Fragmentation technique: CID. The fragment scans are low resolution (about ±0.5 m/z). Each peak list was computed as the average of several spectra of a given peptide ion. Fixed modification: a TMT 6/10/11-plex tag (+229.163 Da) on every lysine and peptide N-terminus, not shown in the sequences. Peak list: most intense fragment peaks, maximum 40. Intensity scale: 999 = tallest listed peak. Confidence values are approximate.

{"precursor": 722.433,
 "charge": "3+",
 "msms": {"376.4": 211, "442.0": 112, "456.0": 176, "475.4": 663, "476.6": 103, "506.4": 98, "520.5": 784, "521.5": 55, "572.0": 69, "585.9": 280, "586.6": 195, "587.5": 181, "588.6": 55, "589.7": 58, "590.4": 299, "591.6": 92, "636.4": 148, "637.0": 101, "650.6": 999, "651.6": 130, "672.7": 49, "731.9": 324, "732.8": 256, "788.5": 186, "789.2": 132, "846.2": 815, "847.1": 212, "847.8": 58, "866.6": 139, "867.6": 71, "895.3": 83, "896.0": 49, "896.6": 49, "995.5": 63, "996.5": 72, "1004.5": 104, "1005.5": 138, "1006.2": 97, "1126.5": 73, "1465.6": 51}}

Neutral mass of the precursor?
Multiplying (m/z − 1.00728) by 3 gives a neutral mass of 2164.277 Da.

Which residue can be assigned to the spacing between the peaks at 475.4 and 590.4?
A gap of 115.0 fits aspartate (D), residue mass 115.0.

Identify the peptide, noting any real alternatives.
KLPLEMEYIDVK
How sure: very strong

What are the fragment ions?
{"y1+": 376.4, "y2+": 475.4, "y3+": 590.4, "y5+": 866.6, "y7+": 1126.5, "b4++": 456.0, "b5++": 520.5, "b6++": 585.9, "b7++": 650.6, "b8++": 731.9, "b9++": 788.5, "b10++": 846.2, "b11++": 896.0, "a2+": 672.7, "y2+ isotope": 476.6, "y3+ isotope": 591.6, "y5+ isotope": 867.6}